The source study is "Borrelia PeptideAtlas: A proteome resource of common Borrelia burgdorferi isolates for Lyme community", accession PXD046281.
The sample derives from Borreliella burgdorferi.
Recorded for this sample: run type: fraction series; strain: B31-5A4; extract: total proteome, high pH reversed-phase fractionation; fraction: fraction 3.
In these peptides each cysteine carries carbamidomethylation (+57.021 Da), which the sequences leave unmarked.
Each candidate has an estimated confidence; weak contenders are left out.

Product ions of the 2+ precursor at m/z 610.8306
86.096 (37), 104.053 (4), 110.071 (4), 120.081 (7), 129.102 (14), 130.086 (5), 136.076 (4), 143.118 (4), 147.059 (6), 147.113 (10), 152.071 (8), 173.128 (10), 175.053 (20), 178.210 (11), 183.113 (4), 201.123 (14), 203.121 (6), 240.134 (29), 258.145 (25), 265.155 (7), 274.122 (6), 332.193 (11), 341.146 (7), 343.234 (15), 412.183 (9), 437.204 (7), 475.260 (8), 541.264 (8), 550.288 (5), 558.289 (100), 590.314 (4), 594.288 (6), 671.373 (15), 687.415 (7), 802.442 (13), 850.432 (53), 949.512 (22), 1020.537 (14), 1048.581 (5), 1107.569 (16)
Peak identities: nothing assigned
Sequence: no peptide assigned
Precursor neutral mass: 1219.647 Da